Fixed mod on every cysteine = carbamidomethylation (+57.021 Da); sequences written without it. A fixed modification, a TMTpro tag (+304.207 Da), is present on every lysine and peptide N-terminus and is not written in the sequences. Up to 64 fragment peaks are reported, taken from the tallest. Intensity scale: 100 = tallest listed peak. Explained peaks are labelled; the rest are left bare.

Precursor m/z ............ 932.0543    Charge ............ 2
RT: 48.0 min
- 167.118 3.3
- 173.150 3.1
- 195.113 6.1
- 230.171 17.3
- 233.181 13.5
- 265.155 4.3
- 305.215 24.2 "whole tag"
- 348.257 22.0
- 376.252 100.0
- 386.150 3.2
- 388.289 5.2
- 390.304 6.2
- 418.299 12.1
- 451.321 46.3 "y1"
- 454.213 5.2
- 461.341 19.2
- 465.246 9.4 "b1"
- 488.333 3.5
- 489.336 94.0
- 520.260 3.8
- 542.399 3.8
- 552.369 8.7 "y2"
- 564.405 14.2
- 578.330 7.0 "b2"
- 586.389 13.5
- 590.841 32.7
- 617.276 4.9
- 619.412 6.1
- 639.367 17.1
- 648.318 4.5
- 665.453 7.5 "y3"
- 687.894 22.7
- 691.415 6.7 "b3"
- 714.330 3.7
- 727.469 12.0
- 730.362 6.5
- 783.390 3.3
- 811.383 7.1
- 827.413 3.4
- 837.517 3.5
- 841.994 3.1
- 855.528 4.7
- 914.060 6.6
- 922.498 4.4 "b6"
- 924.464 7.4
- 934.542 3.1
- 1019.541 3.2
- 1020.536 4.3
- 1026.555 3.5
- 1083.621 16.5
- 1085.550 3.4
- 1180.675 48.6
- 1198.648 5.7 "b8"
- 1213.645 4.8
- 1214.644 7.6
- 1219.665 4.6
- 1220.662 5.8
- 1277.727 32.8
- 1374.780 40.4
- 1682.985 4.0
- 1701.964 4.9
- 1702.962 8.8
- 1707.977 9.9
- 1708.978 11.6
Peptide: CIISGSYILTK
Est. probability: 90%
Other candidates: none
Modified residues: only the fixed ones
Chemical formula: C72[13C]14H145N15[15N]4O23S
Share of listed intensity explained: 14%
Bonds covered: 7 of 10
Protein match: Fucose-1-phosphate guanylyltransferase (FPGT, O14772)
Position in protein: 447-457
Organism: Homo sapiens
Precursor neutral mass: 1862.094 Da
Peptide ends: one end was not made by the enzyme
Residues whose order the peaks leave open: S4-S6, Y7-I8

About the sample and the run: The biological source of the sample is Homo sapiens. Sample conditions: material: cells; health: childhood B cell precursor acute lymphoblastic leukemia; extract: soluble protein after heat treatment; fraction: 56. Enzyme: trypsin. Instrument: Q Exactive HF (fragmentation by HCD).